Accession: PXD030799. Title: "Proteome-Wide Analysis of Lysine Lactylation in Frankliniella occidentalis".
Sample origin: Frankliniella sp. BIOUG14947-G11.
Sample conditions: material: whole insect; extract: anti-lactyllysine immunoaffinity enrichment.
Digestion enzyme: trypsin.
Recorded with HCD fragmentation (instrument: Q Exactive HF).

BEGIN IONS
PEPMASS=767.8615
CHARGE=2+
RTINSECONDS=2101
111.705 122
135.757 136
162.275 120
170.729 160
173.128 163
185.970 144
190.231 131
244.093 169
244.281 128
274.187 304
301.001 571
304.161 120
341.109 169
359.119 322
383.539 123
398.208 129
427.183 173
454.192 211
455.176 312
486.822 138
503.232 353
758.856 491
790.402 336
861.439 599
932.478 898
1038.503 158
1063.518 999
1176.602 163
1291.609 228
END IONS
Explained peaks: y2 274.187, y9 1063.518, y10 1176.602, b2 244.093, b3 359.119, b3-H2O 341.109, b4-H2O 454.192, b4-NH3 455.176, p-H2O(2+) 758.856
Best hit: QDDIM[Oxidation]AANAK[Lactyl]DVR
Posterior probability: 0.35
Could also be: anything else, probability 0.65
Measured neutral mass: 1533.708 Da